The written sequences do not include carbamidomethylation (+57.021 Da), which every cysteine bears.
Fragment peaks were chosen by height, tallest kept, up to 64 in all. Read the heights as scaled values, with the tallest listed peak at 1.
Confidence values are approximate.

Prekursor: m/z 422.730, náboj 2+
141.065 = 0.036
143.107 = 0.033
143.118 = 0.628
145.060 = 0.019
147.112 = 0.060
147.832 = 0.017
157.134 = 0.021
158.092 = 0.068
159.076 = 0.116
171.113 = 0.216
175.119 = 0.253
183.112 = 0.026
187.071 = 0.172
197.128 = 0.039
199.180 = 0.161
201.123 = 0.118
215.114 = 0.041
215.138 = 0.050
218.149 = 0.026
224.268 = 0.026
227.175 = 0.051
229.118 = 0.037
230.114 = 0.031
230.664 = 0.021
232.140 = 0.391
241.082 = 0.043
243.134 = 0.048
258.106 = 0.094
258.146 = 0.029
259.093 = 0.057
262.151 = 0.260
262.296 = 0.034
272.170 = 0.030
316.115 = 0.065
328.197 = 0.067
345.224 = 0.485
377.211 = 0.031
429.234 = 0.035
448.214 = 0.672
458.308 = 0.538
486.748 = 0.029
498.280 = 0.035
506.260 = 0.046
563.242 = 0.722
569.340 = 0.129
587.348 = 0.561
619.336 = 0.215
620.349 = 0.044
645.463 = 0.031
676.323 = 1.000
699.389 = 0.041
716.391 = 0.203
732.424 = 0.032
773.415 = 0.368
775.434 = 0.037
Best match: AGEELLGR
Confidence: 99%
Elemental formula: C35H61N11O13; Calculated monoisotopic mass: 843.4450 Da; Explained intensity: 38%; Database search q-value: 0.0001; Protein match: Flagellum-specific ATP synthase (fliI, Q6MHY3); Position in protein: 99-106; Organism: Bdellovibrio bacteriovorus; Precursor neutral mass: 843.445 Da
Peak annotations:
  587.348 y5
  458.308 y4
  345.224 y3
  232.140 y2
  773.415 y7
  175.119 y1
  716.391 y6
  569.340 y5-H2O
  258.106 b3
  158.092 y1-NH3
  328.197 y3-NH3
  316.115 int(GEE)
  215.114 y2-NH3
  230.114 a3

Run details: Experimental condition: organism: Bdellovibrio bacteriovorus; material: cells; extract: whole cell extract; method: Q Exactive, HCD, 120 min gradient. Peptides were generated by digestion with trypsin. MS2 fragmentation method: HCD.